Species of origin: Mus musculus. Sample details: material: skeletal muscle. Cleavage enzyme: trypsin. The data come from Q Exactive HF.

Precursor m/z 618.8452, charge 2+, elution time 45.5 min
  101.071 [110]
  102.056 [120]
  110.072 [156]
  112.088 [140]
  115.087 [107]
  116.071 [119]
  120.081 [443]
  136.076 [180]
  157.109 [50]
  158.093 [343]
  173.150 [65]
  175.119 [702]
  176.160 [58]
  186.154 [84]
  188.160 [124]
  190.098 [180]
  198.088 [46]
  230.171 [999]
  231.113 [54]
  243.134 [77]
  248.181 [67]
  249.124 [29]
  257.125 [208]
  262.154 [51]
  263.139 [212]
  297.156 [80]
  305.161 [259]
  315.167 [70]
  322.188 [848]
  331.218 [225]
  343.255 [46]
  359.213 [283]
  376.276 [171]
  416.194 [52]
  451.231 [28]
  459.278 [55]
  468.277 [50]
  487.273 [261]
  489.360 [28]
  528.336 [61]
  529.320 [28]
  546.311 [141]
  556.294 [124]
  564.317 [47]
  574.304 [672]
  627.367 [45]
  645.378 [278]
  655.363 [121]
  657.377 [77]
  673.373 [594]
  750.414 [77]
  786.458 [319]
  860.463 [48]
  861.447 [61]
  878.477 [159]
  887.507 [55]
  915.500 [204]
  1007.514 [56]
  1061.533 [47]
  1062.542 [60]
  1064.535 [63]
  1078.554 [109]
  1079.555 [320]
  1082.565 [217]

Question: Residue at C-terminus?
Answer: The residue is arginine (R).

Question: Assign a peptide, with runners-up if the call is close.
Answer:
1. (+229.16)-EQSVLEFR [99%]

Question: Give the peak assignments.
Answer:
101.071,imm Q
102.056,imm E
112.088,imm R-NH3
120.081,imm F
157.109,y1-H2O
158.093,y1-NH3
175.119,y1
230.171,tag ion
243.134,internal LE
297.156,internal QSV-H2O
305.161,y2-NH3
315.167,internal QSV
322.188,y2
331.218,a1
359.213,b1
451.231,y3
459.278,a2
487.273,b2
546.311,a3
556.294,b3-H2O
564.317,y4
574.304,b3
645.378,y5-H2O
655.363,b4-H2O
673.373,b4
750.414,y6
786.458,b5
860.463,y7-H2O
861.447,y7-NH3
878.477,y7
887.507,a6
915.500,b6